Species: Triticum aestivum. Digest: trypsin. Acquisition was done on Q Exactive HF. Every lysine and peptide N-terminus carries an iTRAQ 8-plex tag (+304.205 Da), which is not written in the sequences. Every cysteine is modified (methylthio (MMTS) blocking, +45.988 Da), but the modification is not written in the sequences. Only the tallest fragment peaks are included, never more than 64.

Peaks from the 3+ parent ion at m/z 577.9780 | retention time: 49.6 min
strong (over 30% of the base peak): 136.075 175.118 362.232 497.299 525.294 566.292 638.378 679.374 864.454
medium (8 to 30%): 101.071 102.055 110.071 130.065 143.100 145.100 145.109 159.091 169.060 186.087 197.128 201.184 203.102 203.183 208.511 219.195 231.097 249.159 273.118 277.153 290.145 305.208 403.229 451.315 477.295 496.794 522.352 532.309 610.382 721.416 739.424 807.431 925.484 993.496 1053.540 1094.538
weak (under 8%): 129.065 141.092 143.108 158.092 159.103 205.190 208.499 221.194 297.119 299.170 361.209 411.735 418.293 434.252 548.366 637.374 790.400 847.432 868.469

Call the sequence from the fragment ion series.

Precursor m/z 577.9780, charge 3+, neutral mass 1730.912 Da.

The y series is read from the C-terminus and starts from water plus a proton (19.018):
y1 175.118: +156.100 = R
y2 290.145: +115.027 = D
y3 403.229: +113.084 = L/I
y4 566.292: +163.063 = Y
y5 679.374: +113.082 = L/I
y6 807.431: +128.057 = Q
y7 864.454: +57.023 = G
y8 993.496: +129.042 = E
y9 1094.538: +101.042 = T
Difference between MH+ and the last y ion: 637.38 = an unresolved gap

b ladder from the N-terminus, baseline proton = 1.007:
b1 362.232: +361.225 = G with the terminal +304.21
b2 525.294: +163.062 = Y
b3 638.378: +113.084 = L/I
b4 739.424: +101.046 = T
b5 868.469: +129.045 = E
b6 925.484: +57.015 = G
b7 1053.540: +128.056 = Q

matched_peptide = GYITEGQIYIDR; calculated_mass = 1730.915 Da. Telling L from I takes more than these masses.

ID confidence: very strong, 99%
Interpreted peaks:
y(1)	175.118
y(2)	290.145
y(3)	403.229
y(4)	566.292
y(5)	679.374
y(6)	807.431
y(7)	864.454
y(8)	993.496
y(9)	1094.538
b(1)	362.232
b(2)	525.294
b(3)	638.378
b(4)	739.424
b(5)	868.469
b(6)	925.484
b(7)	1053.540
y(1)-NH3	158.092
y(2)-NH3	273.118
y(6)-NH3	790.400
y(7)-NH3	847.432
b(4)-H2O	721.416
a(2)	497.299
a(3)	610.382
GQ internal	186.087
TE-CO internal	203.102
TE internal	231.097
YI-CO internal	249.159
YI internal	277.153
GQI internal	299.170
Imm-Q	101.071
Imm-E	102.055
Imm-Y	136.075